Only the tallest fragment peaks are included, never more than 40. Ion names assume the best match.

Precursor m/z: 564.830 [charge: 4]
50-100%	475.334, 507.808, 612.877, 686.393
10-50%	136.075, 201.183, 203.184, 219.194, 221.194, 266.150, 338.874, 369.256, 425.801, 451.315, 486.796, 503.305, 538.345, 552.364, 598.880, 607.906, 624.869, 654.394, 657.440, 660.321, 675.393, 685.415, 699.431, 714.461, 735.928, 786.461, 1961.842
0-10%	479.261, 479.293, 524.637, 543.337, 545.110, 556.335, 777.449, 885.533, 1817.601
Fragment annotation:
- 451.315: y1 +K(itraq8)
- 538.345: y2 +S
- 685.415: y3 +F
- 786.461: y4 +T
- 885.533: y5 +V
- 369.256: b1++ +(itraq8)-K(itraq8)
- 479.293: b3++ +YG
- 507.808: b4++ +G
- 556.335: b5++ +P
- 612.877: b6++ +I
- 686.393: b7++ +M(ox)
- 735.928: b8++ +V
- 777.449: b9-H2O++
- 136.075: Y immonium
Best hit: (itraq8)-K(itraq8)YGGPIM(ox)VTFSK(itraq8)
Confidence: 99%
Competing matches: none in contention
PTMs: an iTRAQ 8-plex tag on the N-terminus, an iTRAQ 8-plex tag on K1, oxidation on M7 and an iTRAQ 8-plex tag on K12
Chemical formula: C83[13C]21H170N23[15N]3O26S
Intensity explained: 50%
Bonds covered: 10 of 11
Neutral mass: 2255.291 Da
Residues the ladder does not order: Y2-G3

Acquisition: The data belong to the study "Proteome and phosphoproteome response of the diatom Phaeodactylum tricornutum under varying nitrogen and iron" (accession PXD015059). Sample origin: Phaeodactylum tricornutum. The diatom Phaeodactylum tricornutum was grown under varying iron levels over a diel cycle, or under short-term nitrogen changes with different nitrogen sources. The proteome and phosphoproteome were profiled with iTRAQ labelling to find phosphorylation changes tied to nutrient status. Experimental condition: material: cells; fraction: fraction 2. The experiment used LTQ Orbitrap Velos as its mass spectrometer.